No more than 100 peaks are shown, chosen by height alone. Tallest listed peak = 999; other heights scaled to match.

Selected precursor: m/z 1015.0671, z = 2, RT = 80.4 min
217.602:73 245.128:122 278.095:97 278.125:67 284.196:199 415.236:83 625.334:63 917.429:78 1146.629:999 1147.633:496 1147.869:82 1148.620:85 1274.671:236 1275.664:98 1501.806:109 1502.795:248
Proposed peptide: GLIMLNLQPASVINNYLR
Assignment confidence: 0.90
Precursor mass error: +0.3 ppm | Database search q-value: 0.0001 | Source protein: Mediator of RNA polymerase II transcription subunit 5 (NUT1, P53114)
Fragment assignments: 284.196 = b3, 415.236 = b4, 625.334 = b6-NH3, 1146.629 = y10, 1147.633 = y10 13C, 1274.671 = y11, 1275.664 = y11 13C, 1501.806 = y13

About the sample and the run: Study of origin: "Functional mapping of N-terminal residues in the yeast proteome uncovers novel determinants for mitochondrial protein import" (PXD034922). Biological source: Saccharomyces cerevisiae. Sample conditions: strain: BY4741; material: cells; genotype: ARD1-protein A tagged; treatment: bait Ard1p (NatA); extract: IgG affinity purification of translating ribosomes (sel-TRAP). The peptides come from proteins digested with trypsin. Fragmentation was carried out by HCD, with Q Exactive as the instrument.